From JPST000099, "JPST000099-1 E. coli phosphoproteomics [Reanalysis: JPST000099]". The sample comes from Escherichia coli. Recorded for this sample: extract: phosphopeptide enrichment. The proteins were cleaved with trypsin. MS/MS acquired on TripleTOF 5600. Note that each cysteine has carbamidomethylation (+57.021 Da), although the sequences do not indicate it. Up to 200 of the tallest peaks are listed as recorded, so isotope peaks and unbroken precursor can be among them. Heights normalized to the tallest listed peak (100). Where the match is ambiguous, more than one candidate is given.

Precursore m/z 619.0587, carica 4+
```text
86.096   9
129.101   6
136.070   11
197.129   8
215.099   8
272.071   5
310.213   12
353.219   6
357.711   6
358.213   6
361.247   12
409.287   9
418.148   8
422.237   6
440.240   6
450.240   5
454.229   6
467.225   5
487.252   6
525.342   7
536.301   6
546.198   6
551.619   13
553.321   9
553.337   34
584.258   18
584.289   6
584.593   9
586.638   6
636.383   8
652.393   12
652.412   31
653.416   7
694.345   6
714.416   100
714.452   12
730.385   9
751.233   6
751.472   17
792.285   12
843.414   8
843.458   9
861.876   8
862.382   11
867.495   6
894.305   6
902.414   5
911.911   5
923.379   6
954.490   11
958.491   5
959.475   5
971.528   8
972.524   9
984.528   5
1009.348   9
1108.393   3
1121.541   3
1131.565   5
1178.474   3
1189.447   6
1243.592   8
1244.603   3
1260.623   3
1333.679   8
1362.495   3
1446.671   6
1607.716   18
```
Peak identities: 361.247 (y3 +LTK), 714.416 (y7), 357.711 (y7++), 843.458 (y8 +E), 422.237 (y8++), 971.528 (y9 +Q), 1131.565 (y10 +C), 1607.716 (y15), 861.876 (y16++ +D), 553.337 (b5), 652.412 (b6 +V), 751.472 (b7 +V), 954.490 (y9-NH3), 902.414 (y17-H2O++), 536.301 (b5-NH3), 525.342 (a5), 197.129 (internal PV), 310.213 (internal PVI), 546.198 (internal QCQE), 86.096 (L/I immonium), 653.416 (b6 iso1), 862.382 (y16++ iso1)
Proposed sequence: DKPVIVVDGSGM(+15.99)QCQEPANALTK
Reliability: strong, 90%
Molecular formula: C103H173N29O37S2; Mass error: +2.8 ppm; Intensity explained: 51%; Backbone bonds with an ion: 9 of 22; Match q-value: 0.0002; Protein match: Uncharacterized protein YibN (yibN, P0AG29); Protein positions: 94-116; Residues the ladder does not order: D1-I5, G9-Q13, P17-A20, L21-K23